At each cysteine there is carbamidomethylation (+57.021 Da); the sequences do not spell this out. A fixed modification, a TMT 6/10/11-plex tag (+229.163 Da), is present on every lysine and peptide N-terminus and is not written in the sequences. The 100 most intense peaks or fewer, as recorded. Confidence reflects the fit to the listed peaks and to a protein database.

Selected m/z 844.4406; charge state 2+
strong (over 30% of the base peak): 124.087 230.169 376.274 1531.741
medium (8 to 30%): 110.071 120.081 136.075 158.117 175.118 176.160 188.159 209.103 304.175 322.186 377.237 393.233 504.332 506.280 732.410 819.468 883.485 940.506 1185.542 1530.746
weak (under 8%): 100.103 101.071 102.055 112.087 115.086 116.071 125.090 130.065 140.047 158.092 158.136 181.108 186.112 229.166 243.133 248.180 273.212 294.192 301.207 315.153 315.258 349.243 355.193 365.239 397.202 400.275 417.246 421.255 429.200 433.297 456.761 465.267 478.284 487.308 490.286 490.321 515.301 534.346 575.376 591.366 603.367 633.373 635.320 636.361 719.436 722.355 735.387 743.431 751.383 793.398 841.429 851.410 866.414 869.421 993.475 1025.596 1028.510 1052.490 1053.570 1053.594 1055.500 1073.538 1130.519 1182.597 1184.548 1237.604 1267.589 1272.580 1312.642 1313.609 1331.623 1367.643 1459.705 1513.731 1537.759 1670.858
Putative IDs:
* FEESFWEQK	99%
PTMs: only the fixed ones; Calculated mass: 1686.8659 Da; Explained intensity: 32%; Measured neutral mass: 1686.867 Da; Residues whose order the peaks leave open: none
Matched peaks:
101.07,imm Q
102.06,imm E
120.08,imm F
230.17,cleaved tag
349.24,a1
376.27,y1
377.24,b1
478.28,a2
487.31,y2-NH3
504.33,y2
506.28,b2
633.37,y3
635.32,b3
722.36,b4
841.43,a5
851.41,b5-H2O
869.42,b5
1055.50,b6
1182.60,y7
1184.55,b7

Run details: The sample was sourced from Nematostella vectensis. Sample conditions: material: decellularized mesoglea (extracellular matrix). Digestion enzyme: trypsin. Measurements were performed with Q Exactive as the instrument.